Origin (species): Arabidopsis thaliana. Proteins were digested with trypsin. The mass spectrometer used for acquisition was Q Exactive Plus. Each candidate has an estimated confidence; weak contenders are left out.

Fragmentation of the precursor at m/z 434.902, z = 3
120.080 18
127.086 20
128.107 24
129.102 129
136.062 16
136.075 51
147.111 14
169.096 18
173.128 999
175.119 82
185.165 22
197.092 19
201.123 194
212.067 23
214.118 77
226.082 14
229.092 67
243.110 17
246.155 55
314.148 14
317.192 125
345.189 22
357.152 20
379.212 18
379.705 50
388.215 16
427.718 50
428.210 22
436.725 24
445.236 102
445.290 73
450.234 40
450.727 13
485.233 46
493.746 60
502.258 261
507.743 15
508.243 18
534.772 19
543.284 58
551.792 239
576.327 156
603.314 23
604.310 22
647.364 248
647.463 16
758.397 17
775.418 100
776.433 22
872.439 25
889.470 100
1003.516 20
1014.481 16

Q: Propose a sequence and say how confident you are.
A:
  SLVNNQAMKAAR [near certain]

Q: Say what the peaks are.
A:
| m/z | ion |
|---|---|
| 173.128 | a2 |
| 175.119 | y1 |
| 201.123 | b2 |
| 214.118 | int(VN) |
| 229.092 | int(NN) |
| 243.110 | int(NQ) |
| 246.155 | y2 |
| 314.148 | int(NQA) |
| 317.192 | y3 |
| 357.152 | int(NNQ) |
| 379.705 | y7-NH3²⁺ |
| 388.215 | y7²⁺ |
| 436.725 | y8-NH3²⁺ |
| 445.236 | y8²⁺ |
| 445.290 | y4 |
| 493.746 | y9-NH3²⁺ |
| 502.258 | y9²⁺ |
| 543.284 | y10-NH3²⁺ |
| 551.792 | y10²⁺ |
| 576.327 | y5 |
| 647.364 | y6 |
| 758.397 | y7-NH3 |
| 775.418 | y7 |
| 872.439 | y8-NH3 |
| 889.470 | y8 |
| 1003.516 | y9 |

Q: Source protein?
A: Auxin-responsive protein IAA12 (IAA12, Q38830), residues 83 to 94 (shared; other genes: 3).

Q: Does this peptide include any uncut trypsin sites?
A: 1 missed, following K9.

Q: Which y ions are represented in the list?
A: y1, y2, y3, y4, y5, y6, y7, y8, y9 and y10.

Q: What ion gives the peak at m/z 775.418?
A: m/z 775.418: y7, the last 7 residues (QAMKAAR), charge 1+.